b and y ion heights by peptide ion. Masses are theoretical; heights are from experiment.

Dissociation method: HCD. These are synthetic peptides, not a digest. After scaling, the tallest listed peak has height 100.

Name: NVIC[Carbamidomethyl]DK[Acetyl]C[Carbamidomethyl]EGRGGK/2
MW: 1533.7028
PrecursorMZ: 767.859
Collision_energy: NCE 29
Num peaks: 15
214.119 62 b2
261.156 4 y3
327.203 27 b3
474.278 16 y5
603.321 3 y6
604.761 36 y10^2
661.303 100 y11^2
666.295 3 b11^2
710.837 11 y12^2
763.352 13 y7
933.457 25 y8
1048.484 20 y9
1061.439 3 b8
1208.515 66 y10
1321.599 40 y11

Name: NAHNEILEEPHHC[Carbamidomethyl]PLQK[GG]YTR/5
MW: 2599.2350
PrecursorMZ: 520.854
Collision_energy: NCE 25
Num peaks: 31
175.119 1 y1
276.167 3 y2
283.620 6 b5^2
323.146 1 b3
340.162 4 b6^2
341.188 1 y4^2
396.704 4 b7^2
405.217 2 y5^2
437.189 2 b4
439.230 8 y3
485.242 2 y10^3
510.285 7 y7^2
517.593 21 y11^3
560.607 6 y12^3
566.232 33 b5
590.301 3 y8^2
597.946 21 b15^3
603.621 39 y13^3
641.316 100 y14^3
642.802 5 b11^2
658.830 5 y9^2
679.011 4 y15^3
679.316 21 b6
681.368 9 y4
727.359 4 y10^2
775.886 18 y11^2
792.400 2 b7
809.426 8 y5
840.407 8 y12^2
896.415 2 b15^2
904.928 8 y13^2

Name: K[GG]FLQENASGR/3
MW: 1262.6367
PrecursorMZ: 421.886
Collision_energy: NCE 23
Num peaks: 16
175.119 4 y1
232.140 22 y2
252.152 4 b3^2
252.630 5 y5^2
316.182 9 b4^2
319.172 62 y3
380.703 4 b5^2
390.214 100 b2
437.723 14 y8^2
473.243 10 b7^2
503.298 39 b3
504.252 48 y5
631.356 34 b4
633.295 29 y6
760.399 25 b5
874.442 7 b6

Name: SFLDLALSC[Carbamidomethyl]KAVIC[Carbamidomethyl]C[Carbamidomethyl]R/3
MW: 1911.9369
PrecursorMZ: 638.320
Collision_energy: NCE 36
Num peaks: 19
175.119 30 y1
235.108 75 b2
335.150 9 y2
463.219 7 b4
495.180 33 y3
577.267 29 y9^2
608.264 50 y4
633.809 26 y10^2
669.328 29 y11^2
707.333 58 y5
725.870 20 y12^2
778.370 100 y6
783.383 31 y13^2
839.925 19 y14^2
906.465 37 y7
1066.495 37 y8
1153.527 66 y9
1266.612 26 y10
1337.649 9 y11

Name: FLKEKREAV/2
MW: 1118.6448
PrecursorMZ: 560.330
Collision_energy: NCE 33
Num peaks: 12
118.086 3 y1
261.160 10 b2
430.253 68 y7^2
466.272 4 b7^2
474.267 10 y4
486.795 38 y8^2
501.790 12 b8^2
518.297 6 b4
602.362 37 y5
731.405 75 y6
859.500 100 y7
972.584 9 y8

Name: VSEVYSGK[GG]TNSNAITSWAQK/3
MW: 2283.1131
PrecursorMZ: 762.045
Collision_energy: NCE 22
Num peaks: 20
147.113 8 y1
187.108 19 b2
275.171 7 y2
316.150 35 b3
346.208 9 y3
415.219 34 b4
578.282 16 b5
619.320 12 y5
720.367 65 y6
726.342 30 b13^2
782.884 10 b14^2
810.410 35 y14^2
833.452 37 y7
853.926 74 y15^2
904.489 22 y8
935.458 100 y16^2
964.473 14 b8
984.992 42 y17^2
1049.514 28 y18^2
1093.030 29 y19^2

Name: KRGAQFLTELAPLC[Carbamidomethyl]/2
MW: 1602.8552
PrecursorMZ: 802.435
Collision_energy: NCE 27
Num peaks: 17
179.048 18 y1
292.133 7 y2
389.185 100 y3
460.222 14 y4
516.285 4 b9^2
541.320 1 b5
572.827 6 b10^2
608.346 15 b11^2
656.872 10 b12^2
688.389 1 b6
713.414 17 b13^2
801.473 4 b7
902.521 1 b8
1031.563 6 b9
1144.647 11 b10
1215.684 69 b11
1425.821 3 b13

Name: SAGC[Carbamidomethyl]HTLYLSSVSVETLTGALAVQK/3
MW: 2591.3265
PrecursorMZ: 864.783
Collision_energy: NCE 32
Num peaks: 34
147.113 16 y1
159.076 3 b2
275.171 35 y2
315.203 2 y6^2
374.240 34 y3
445.277 52 y4
445.695 6 b8^2
502.237 18 b9^2
513.187 7 b5
545.753 10 b10^2
558.361 21 y5
589.269 7 b11^2
614.235 10 b6
629.398 16 y6
638.803 5 b12^2
682.319 14 b13^2
686.420 81 y7
727.319 28 b7
787.467 100 y8
796.375 5 b15^2
846.898 4 b16^2
890.383 54 b8
900.551 31 y9
1001.599 42 y10
1003.467 61 b9
1090.499 22 b10
1130.642 40 y11
1177.531 10 b11
1229.710 8 y12
1276.599 11 b12
1316.742 20 y13
1363.631 10 b13
1415.810 3 y14
1591.742 5 b15

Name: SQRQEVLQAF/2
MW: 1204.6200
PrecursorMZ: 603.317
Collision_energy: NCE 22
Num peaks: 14
166.086 45 y1
237.123 57 y2
364.688 6 b6^2
365.182 24 y3
421.230 13 b7^2
478.266 8 y4
485.259 73 b8^2
520.778 100 b9^2
629.300 8 b5
728.369 32 b6
841.453 57 b7
969.511 82 b8
990.537 3 y8
1040.548 19 b9

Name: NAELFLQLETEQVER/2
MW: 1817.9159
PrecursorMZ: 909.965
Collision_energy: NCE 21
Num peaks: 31
175.119 18 y1
186.087 38 b2
304.162 33 y2
315.130 51 b3
403.230 25 y3
428.214 64 b4
531.289 37 y4
575.282 61 b5
622.828 2 y10^2
660.331 29 y5
688.366 62 b6
696.362 3 y11^2
752.904 10 y12^2
761.379 60 y6
816.425 42 b7
817.425 27 y13^2
852.944 2 y14^2
890.421 94 y7
929.509 40 b8
1003.505 91 y8
1058.552 29 b9
1131.564 100 y9
1159.599 15 b10
1244.648 86 y10
1288.642 9 b11
1391.717 70 y11
1416.701 8 b12
1504.801 26 y12
1515.769 12 b13
1633.843 3 y13
1644.812 6 b14

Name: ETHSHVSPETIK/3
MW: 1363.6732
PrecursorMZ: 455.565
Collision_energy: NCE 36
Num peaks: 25
147.113 99 y1
231.098 9 b2
260.197 28 y2
294.174 45 y5^2
296.627 8 b5^2
346.162 4 b6^2
361.245 40 y3
368.156 13 b3
389.678 5 b7^2
438.204 10 b8^2
455.188 18 b4
455.753 7 y8^2
490.287 22 y4
499.269 5 y9^2
502.725 4 b9^2
567.799 7 y10^2
587.340 100 y5
592.247 34 b5
674.372 65 y6
691.316 10 b6
773.440 24 y7
778.348 8 b7
875.401 5 b8
910.499 8 y8
997.531 5 y9